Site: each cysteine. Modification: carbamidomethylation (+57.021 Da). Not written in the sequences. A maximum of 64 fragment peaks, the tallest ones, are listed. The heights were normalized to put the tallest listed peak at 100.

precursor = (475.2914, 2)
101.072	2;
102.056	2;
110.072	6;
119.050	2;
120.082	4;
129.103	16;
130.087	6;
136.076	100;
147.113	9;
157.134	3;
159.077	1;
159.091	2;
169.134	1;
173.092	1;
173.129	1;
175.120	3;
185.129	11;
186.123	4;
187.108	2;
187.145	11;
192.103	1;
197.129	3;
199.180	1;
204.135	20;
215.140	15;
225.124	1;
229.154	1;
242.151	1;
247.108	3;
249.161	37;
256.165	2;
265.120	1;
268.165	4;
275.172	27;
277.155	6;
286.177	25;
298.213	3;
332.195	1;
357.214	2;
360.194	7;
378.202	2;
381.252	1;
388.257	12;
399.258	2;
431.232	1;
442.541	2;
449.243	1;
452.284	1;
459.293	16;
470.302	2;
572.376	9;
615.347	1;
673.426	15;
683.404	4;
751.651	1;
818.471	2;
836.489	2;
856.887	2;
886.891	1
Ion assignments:
| m/z | ion |
|---|---|
| 147.11 | y1 +K |
| 204.14 | y2 +G |
| 275.17 | y3 +A |
| 388.26 | y4 +L |
| 459.29 | y5 +A |
| 572.38 | y6 +L |
| 673.43 | y7 +T |
| 836.49 | y8 +Y |
| 277.16 | b2 +LY |
| 378.20 | b3 +T |
| 129.10 | y1-H2O |
| 130.09 | y1-NH3 |
| 186.12 | y2-H2O |
| 187.11 | y2-NH3 |
| 818.47 | y8-H2O |
| 360.19 | b3-H2O |
| 249.16 | a2 |
| 157.13 | int(LA-CO) |
| 185.13 | int(LA) |
| 187.15 | int(TL-CO) |
| 197.13 | int(TL-H2O) |
| 215.14 | int(TL) |
| 242.15 | int(LAG) |
| 247.11 | int(YT-H2O) |
| 256.17 | int(ALA) |
| 265.12 | int(YT) |
| 268.17 | int(TLA-H2O) |
| 286.18 | int(TLA) |
| 298.21 | int(LAL) |
| 399.26 | int(TLAL) |
| 449.24 | int(YTLA) |
| 136.08 | Imm-Y |
Likeliest peptide: LYTLALAGK
Chance of being right: 99%
Not ruled out: nothing close
Formula: C45H76N10O12
Intensity explained: 88%
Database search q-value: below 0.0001

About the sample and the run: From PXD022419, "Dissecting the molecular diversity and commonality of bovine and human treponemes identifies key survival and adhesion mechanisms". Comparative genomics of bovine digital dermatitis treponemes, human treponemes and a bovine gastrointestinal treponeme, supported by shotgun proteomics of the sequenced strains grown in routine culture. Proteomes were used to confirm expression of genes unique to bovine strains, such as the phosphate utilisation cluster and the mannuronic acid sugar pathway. Sample conditions: material: cell pellet. The protease here was trypsin. Measured on Q Exactive.